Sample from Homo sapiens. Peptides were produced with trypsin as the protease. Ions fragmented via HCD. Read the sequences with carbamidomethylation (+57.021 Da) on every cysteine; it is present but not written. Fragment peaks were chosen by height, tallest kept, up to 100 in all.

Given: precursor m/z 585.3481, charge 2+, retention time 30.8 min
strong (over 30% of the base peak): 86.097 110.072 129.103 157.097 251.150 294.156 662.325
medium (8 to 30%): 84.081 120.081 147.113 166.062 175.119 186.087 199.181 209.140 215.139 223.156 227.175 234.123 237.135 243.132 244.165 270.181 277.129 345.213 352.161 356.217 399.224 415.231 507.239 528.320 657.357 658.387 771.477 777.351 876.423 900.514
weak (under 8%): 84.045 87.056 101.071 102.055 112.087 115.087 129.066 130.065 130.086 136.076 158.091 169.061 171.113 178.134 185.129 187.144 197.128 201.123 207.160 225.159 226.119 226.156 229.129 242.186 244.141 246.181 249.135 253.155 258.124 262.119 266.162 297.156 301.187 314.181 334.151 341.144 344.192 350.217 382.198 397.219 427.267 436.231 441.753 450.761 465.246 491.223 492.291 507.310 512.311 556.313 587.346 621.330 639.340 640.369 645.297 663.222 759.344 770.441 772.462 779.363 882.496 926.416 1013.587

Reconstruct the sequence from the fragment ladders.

The precursor ion (m/z 585.3481, charge 2+) has a neutral mass of 1168.682 Da.

Starting from water plus a proton (19.018), the y series reads from the C-terminus:
y1 147.113: +128.095 = K
y2 244.165: +97.052 = P
y3 345.213: +101.048 = T
y5 587.346: +242.133 = possibly E + L/I, or K + N (order not shown)
y6 658.387: +71.041 = A
y7 771.477: +113.090 = L/I
y8 900.514: +129.037 = E
From the last y ion to the intact peptide (MH+): 269.17 = possibly L/I + R (order not shown)

With a proton (1.007) as the starting point, the b ladder from the N-terminus reads:
b 157.097: +156.090 = possibly R, or G + V (order not shown)
b 270.181: +113.084 = L/I
b 399.224: +129.043 = E
b 512.311: +113.087 = L/I

From these steps alone: [156.090]LELA[242.133]TPK. L = Leu or Ile.

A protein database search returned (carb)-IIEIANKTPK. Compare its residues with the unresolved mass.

156.090 Da is (carb)-I, whose residues add up to 156.090.
242.133 Da is NK, whose residues add up to 242.138.
Calculated mass 1168.682 Da; observed 1168.682 Da.

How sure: 99%
Interpreted peaks: 84.05: imm E-H2O, 84.08: imm K-NH3, 86.10: imm L/I, 87.06: imm N, 102.06: imm E, 129.10: a1, 130.09: y1-NH3, 147.11: y1, 157.10: b1, 226.16: y2-H2O, 242.19: a2, 244.17: y2, 270.18: b2, 314.18: int(ANK), 344.19: int(NKT), 345.21: y3, 356.22: int(IEI), 399.22: b3, 415.23: int(ANKT), 427.27: int(IANK), 441.75: y8-H2O 2+, 450.76: y8 2+, 512.31: b4, 587.35: y5, 658.39: y6, 771.48: y7, 882.50: y8-H2O, 900.51: y8